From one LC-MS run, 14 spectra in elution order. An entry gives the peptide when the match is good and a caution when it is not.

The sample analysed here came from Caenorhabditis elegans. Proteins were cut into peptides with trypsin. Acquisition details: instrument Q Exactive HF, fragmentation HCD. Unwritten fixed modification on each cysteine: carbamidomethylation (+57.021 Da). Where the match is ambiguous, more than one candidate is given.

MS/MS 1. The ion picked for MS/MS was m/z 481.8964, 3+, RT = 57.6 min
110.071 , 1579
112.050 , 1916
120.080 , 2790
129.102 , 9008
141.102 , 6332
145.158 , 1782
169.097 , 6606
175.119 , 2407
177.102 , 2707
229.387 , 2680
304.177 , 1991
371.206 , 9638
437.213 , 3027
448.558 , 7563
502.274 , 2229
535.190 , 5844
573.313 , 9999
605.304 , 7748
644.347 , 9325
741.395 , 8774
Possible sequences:
* AQS(+79.97)PAPAPAAQQAR	fairly high
Mods: phosphorylation on S3
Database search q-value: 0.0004
Observed mass: 1442.667 Da
Peak labels:
ion	m/z
y1	175.119
y4	502.274
y5	573.313
y6	644.347
y7	741.395
y7 2+	371.206
b5	535.190
b5-H3PO4	437.213
b7-H3PO4	605.304
internal PA-CO	141.102
internal PA	169.097

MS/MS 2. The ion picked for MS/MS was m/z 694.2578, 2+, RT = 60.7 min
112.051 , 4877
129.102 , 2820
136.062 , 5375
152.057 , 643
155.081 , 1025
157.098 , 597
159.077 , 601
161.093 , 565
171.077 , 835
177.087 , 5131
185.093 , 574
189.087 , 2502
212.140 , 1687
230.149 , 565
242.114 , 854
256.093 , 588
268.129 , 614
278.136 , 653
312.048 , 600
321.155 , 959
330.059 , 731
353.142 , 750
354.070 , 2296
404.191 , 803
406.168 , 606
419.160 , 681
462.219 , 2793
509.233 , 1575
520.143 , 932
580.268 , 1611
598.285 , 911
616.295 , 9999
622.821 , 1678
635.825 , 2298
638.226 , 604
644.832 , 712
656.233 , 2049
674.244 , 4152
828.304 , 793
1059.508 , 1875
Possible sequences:
* ADS(+79.97)PSSM(+15.99)PGPSTSA	fairly high
Mods: phosphorylation on S3 and oxidation on M7
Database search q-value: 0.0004
Observed mass: 1386.501 Da
Peak labels:
ion	m/z
y2	177.087
y3	278.136
y5	462.219
y7	616.295
b3	354.070
y7-H2O	598.285
b3-H3PO4	256.093
b4-H3PO4	353.142
b5-H2O	520.143
b7-H3PO4	674.244
a2	159.077
internal PG	155.081
internal PS-CO	157.098
internal ST-CO	161.093
internal ST-H2O	171.077
internal PS	185.093
internal ST	189.087
internal GPS	242.114
internal PSSM(+15.99)	419.160

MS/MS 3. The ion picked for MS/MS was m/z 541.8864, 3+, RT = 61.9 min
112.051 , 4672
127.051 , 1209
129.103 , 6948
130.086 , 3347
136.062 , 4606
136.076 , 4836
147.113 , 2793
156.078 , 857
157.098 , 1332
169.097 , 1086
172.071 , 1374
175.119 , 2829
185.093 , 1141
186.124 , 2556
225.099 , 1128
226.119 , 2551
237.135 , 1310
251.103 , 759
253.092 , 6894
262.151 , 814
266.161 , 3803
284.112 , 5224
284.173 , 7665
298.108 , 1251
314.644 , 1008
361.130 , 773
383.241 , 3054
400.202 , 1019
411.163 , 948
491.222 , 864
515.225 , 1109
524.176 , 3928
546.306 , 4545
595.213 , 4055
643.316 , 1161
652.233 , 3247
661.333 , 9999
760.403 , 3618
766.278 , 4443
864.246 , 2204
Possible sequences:
* DHSDS(+79.97)AGNVDYVHK	medium
* DHS(+79.97)DSAGNVDYVHK	very low
The site of the modification is ambiguous.
Observed mass: 1622.637 Da
Peak labels for the first candidate:
ion	m/z
y1	147.113
y2	284.173
y3	383.241
y4	546.306
y5	661.333
y6	760.403
b2	253.092
b2 2+	127.051
b8	864.246
y1-H2O	129.103
y1-NH3	130.086
y2-H2O	266.161
y5-H2O	643.316
b5-H3PO4	524.176
b6-H3PO4	595.213
b6-H3PO4 2+	298.108
b7-H3PO4	652.233
b8-H3PO4	766.278
a2	225.099
internal GN	172.071
internal VH	237.135
internal YVH	400.202
internal DYVH	515.225
imm(Y)	136.076

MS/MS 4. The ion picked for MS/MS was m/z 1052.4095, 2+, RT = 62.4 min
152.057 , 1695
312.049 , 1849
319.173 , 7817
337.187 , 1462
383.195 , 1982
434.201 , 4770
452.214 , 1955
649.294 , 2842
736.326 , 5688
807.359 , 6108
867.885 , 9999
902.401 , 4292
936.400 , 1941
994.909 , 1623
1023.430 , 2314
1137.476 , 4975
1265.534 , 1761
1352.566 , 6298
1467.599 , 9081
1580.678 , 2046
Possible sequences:
* SDS(+79.97)PGLDSQNSEASSQDSGR	fairly high
* S(+79.97)DSPGLDSQNSEASSQDSGR	very low
The site of the modification is ambiguous.
Mods: phosphorylation on S3
Observed mass: 2102.804 Da
Peak labels for the first candidate:
ion	m/z
y3	319.173
y4	434.201
y6	649.294
y7	736.326
y8	807.359
y9	936.400
y10	1023.430
y11	1137.476
y12	1265.534
y13	1352.566
y14	1467.599
y15	1580.678
y17 2+	867.885
y18-H3PO4 2+	902.401
internal PGLD	383.195

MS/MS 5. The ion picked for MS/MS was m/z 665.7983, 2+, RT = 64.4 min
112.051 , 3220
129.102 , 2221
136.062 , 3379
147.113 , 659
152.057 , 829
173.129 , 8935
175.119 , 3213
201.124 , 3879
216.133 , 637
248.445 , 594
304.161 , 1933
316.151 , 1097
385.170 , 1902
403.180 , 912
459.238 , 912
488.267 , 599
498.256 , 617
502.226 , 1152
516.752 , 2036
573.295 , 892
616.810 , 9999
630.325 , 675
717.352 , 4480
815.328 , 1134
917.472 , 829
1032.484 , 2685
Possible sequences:
* SLDSISKS(+79.97)EER	high
Mods: phosphorylation on S8
Observed mass: 1329.582 Da
Peak labels:
ion	m/z
y1	175.119
y2	304.161
y6	815.328
b2	201.124
b3	316.151
b4	403.180
y4-H3PO4	502.226
y5-H3PO4	630.325
y6-H3PO4	717.352
y8-H3PO4	917.472
y8-H3PO4 2+	459.238
y9-H3PO4 2+	516.752
y10-H3PO4 2+	573.295
b4-H2O	385.170
b5-H2O	498.256
a2	173.129
precursor-H3PO4 2+	616.810
internal SK	216.133

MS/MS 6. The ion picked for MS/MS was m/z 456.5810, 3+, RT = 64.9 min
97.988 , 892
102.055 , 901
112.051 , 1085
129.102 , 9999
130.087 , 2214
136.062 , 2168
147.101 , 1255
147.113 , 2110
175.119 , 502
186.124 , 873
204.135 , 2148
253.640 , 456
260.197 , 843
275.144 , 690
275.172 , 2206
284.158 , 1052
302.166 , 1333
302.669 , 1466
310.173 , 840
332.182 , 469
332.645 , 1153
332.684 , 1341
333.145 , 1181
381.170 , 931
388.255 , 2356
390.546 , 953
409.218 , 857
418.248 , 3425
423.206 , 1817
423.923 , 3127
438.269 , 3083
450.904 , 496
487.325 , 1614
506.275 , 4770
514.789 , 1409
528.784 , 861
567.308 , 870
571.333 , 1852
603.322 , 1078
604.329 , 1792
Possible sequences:
* KISQS(+79.97)EKVIAGK	low
* KIS(+79.97)QSEKVIAGK	low
The site of the modification is ambiguous.
Observed mass: 1366.721 Da
Peak labels for the first candidate:
ion	m/z
y1	147.113
y2	204.135
y3	275.172
y4	388.255
y5	487.325
y1-H2O	129.102
y1-NH3	130.087
y2-H2O	186.124
y10-H3PO4 2+	514.789
y11-H3PO4 2+	571.333
precursor-H3PO4 3+	423.923
precursor-NH3 3+	450.904
imm(E)	102.055

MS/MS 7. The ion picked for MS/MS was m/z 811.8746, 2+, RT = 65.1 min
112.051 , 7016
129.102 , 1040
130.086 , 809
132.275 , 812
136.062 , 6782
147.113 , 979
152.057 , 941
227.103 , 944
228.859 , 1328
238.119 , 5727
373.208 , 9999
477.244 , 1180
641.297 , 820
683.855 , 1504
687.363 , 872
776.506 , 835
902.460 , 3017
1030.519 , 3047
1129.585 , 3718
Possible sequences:
* ASS(+79.97)PAVQTNSNIPEK	high
Mods: phosphorylation on S3
Observed mass: 1621.735 Da
Peak labels:
ion	m/z
y1	147.113
y3	373.208
y6	687.363
y8	902.460
y9	1030.519
y10	1129.585
y1-H2O	129.102
y1-NH3	130.086
y13-H3PO4 2+	683.855
internal PE	227.103

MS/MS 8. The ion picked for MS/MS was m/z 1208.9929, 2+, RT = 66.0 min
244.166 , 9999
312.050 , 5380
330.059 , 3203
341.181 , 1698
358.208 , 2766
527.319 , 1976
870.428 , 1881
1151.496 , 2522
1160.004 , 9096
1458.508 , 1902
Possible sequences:
* KAVEVNNDS(+79.97)DDNEEQYENPK	low
* KAVEVNNDSDDNEEQY(+79.97)ENPK	very low
The site of the modification is ambiguous.
Observed mass: 2415.971 Da
Peak labels for the first candidate:
ion	m/z
y2	244.166
y3	358.208
b5	527.319
b8	870.428
y3-NH3	341.181
precursor-H3PO4 2+	1160.004

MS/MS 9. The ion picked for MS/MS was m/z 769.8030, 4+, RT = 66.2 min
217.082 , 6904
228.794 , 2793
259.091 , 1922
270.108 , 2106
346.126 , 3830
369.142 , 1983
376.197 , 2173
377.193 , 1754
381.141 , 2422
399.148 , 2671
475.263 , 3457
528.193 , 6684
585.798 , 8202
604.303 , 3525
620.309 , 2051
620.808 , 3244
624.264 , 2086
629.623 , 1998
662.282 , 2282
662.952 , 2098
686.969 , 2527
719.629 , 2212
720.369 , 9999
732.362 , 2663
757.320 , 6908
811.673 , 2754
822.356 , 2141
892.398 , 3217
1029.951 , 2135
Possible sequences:
* EAS(+79.97)EEYIGDHSRPNSAS(+79.97)GHCQEVSNR	very low
* EASEEYIGDHS(+79.97)RPNSAS(+79.97)GHCQEVSNR	very low
* EAS(+79.97)EEYIGDHSRPNS(+79.97)ASGHCQEVSNR	very low
* EAS(+79.97)EEYIGDHS(+79.97)RPNSASGHCQEVSNR	very low
The site of the modification is ambiguous.
Observed mass: 3075.183 Da
Peak labels for the first candidate:
ion	m/z
y3	376.197
y4	475.263
y5	604.303
y6	732.362
y7	892.398
b3-H3PO4	270.108
b4-H3PO4	399.148
b5-H3PO4	528.193

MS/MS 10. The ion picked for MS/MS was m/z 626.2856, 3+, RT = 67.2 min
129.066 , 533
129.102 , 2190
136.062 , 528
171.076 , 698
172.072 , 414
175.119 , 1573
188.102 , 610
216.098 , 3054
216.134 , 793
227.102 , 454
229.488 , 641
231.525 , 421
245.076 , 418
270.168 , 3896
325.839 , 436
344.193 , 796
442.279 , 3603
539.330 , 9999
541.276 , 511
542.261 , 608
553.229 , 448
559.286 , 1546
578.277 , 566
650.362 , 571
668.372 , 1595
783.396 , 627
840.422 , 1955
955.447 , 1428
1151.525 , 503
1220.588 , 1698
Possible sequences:
* TNSKQPS(+79.97)VDGDEPPAVR	high
Mods: phosphorylation on S7
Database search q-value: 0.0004
Observed mass: 1875.835 Da
Peak labels:
ion	m/z
y1	175.119
y4	442.279
y5	539.330
y5 2+	270.168
y6	668.372
y7	783.396
y8	840.422
y9	955.447
b2	216.098
b5	559.286
y6-H2O	650.362
y12-H3PO4	1220.588
b5-H2O	541.276
b5-NH3	542.261
a2	188.102
internal SK	216.134
internal EP	227.102
internal DE	245.076
internal SKQ	344.193

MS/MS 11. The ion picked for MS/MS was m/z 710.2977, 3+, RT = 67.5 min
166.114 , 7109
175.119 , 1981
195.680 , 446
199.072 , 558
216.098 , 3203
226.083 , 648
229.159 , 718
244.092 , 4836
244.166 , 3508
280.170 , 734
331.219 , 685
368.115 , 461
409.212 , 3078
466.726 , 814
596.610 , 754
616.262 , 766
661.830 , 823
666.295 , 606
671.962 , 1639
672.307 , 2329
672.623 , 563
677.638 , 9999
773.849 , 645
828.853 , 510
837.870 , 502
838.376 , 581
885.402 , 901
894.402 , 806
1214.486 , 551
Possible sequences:
* NEIETGRDS(+79.97)DDEELDRR	fairly high
* NEIET(+79.97)GRDSDDEELDRR	very low
The site of the modification is ambiguous.
Mods: phosphorylation on S9
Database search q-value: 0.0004
Observed mass: 2127.871 Da
Peak labels for the first candidate:
ion	m/z
y1	175.119
y2	331.219
y2 2+	166.114
y4 2+	280.170
y6 2+	409.212
y7 2+	466.726
b2	244.092
y10-H3PO4 2+	616.262
y14-H3PO4 2+	837.870
b2-H2O	226.083
a2	216.098
precursor-H3PO4 3+	677.638
y14-H3PO4 2+ M+1	838.376

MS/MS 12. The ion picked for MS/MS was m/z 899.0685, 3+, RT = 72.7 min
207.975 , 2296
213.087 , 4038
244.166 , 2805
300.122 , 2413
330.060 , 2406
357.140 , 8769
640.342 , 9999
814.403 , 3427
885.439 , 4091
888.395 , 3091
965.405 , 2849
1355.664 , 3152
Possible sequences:
* (+42.01)-S(+79.97)TSGSGGGNTPDLSKENVASSPNANPK	low
* (+42.01)-ST(+79.97)SGSGGGNTPDLSKENVASSPNANPK	very low
* (+42.01)-STS(+79.97)GSGGGNTPDLSKENVASSPNANPK	very low
* (+42.01)-STSGSGGGNT(+79.97)PDLSKENVASSPNANPK	very low
The site of the modification is ambiguous.
Observed mass: 2694.184 Da
Peak labels for the first candidate:
ion	m/z
y2	244.166
y6	640.342
y8	814.403
y9	885.439
b2-H3PO4	213.087
b3-H3PO4	300.122
b4-H3PO4	357.140

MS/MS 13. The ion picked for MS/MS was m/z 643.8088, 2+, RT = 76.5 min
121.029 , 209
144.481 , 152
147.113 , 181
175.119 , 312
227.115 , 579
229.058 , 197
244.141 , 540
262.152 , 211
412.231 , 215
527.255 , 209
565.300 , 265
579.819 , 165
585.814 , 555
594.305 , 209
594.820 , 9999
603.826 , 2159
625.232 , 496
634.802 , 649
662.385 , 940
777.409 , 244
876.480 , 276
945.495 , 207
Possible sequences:
* SRS(+79.97)VDLSSISR	high
Mods: phosphorylation on S3
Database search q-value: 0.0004
Observed mass: 1285.603 Da
Peak labels:
ion	m/z
y1	175.119
y2	262.152
y6	662.385
y7	777.409
y8	876.480
b2	244.141
b5	625.232
y9-H3PO4	945.495
b2-NH3	227.115
b4-H3PO4	412.231
b5-H3PO4	527.255
precursor-H3PO4 2+	594.820
precursor-H2O 2+	634.802

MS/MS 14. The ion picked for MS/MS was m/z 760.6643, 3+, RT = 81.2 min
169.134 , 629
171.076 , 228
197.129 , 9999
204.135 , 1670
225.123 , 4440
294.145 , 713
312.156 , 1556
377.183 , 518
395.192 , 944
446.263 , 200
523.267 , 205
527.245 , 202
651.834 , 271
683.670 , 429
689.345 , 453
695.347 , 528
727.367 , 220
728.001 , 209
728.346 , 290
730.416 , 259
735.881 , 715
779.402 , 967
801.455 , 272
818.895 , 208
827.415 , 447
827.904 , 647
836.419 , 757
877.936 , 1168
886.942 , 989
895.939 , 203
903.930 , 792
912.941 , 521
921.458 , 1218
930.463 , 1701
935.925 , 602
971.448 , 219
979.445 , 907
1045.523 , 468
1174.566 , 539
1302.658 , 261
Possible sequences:
* (+42.01)-S(+79.97)LSTNSS(+79.97)VKEDEAQRIEGK	fairly high
* (+42.01)-S(+79.97)LSTNS(+79.97)SVKEDEAQRIEGK	very low
The site of the modification is ambiguous.
Mods: acetylation on the N-terminus, phosphorylation on S1 and phosphorylation on S7
Observed mass: 2278.971 Da
Peak labels for the first candidate:
ion	m/z
y2	204.135
y4	446.263
y6	730.416
y7	801.455
y9	1045.523
y9 2+	523.267
y10	1174.566
y11	1302.658
y11 2+	651.834
y16 2+	935.925
y17 2+	979.445
y13-H3PO4 2+	735.881
y14-H3PO4 2+	779.402
y15-H3PO4 2+	836.419
y16-H3PO4 2+	886.942
y17-H3PO4 2+	930.463
b2-H3PO4	225.123
b3-H3PO4	312.156
b5-H3PO4	527.245
precursor-H3PO4 3+	728.001